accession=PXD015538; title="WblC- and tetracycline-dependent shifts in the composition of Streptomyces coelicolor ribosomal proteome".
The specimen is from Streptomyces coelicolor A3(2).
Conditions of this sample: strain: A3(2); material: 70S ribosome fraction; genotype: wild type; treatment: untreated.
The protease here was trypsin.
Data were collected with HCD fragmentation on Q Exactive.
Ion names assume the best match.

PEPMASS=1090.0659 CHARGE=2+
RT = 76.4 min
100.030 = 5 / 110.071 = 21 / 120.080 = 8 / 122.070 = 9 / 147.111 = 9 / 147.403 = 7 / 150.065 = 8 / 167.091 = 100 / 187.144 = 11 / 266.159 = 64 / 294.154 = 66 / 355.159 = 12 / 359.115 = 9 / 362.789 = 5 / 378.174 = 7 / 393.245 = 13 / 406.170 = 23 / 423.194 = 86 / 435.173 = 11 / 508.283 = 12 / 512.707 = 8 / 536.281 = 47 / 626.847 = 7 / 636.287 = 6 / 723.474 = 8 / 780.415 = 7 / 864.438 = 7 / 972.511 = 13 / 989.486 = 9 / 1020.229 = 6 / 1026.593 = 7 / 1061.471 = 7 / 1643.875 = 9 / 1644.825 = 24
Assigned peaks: 167.09 [a(1)], 423.19 [b(3)], 294.15 [b(2)], 266.16 [a(2)], 536.28 [b(4)], 110.07 [H immonium], 393.25 [y(3)], 355.16 [int. PEQ], 508.28 [a(4)], 359.12 [int. NDE], 989.49 [b(8)], 147.11 [y(1)], 1643.88 [y(14)], 120.08 [F immonium], 864.44 [y(7)]
Peptide call: (+57.02)-HVEIPEQVVQVNDEIFVK
Confidence in the match: doubtful
Competing matches: H(+57.02)VEIPEQVVQVNDEIFVK [doubtful]
Too few site-determining ions to place the modification firmly.